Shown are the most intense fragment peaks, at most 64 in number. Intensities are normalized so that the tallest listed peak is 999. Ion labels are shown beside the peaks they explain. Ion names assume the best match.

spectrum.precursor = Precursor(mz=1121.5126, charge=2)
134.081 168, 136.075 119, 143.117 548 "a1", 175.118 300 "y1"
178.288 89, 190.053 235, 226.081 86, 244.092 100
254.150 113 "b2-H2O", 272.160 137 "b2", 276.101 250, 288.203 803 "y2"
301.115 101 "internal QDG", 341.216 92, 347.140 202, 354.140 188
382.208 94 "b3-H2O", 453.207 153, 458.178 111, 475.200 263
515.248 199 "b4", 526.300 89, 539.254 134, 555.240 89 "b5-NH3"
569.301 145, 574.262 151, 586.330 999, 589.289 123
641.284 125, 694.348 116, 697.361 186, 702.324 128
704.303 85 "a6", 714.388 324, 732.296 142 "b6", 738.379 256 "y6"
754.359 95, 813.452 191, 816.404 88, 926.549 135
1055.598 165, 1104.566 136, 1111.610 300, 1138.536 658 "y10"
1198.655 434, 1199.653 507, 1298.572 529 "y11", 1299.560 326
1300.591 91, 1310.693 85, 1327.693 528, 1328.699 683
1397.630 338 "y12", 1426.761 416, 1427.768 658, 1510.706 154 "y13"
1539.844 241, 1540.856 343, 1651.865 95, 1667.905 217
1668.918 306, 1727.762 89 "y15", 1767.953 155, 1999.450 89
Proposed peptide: (+57.02)-LTQDGC(+57.02)IVC(+57.02)PSTDSTFDLR (moderate, 65%)

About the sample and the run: The biological material was derived from Arabidopsis thaliana. The sample: genotype: PRR9:PRR9-GFP transgenic; material: seedlings; treatment: blue light 40 µmol m-2 s-1; time: 5 h blue light from ZT0 (ZT5); medium: MS medium with 3% sucrose; extract: GFP-Trap immunoprecipitation of PRR9-GFP, on-bead trypsin digest. The peptides come from proteins digested with trypsin. Fragmentation: HCD; instrument: Orbitrap Fusion Lumos.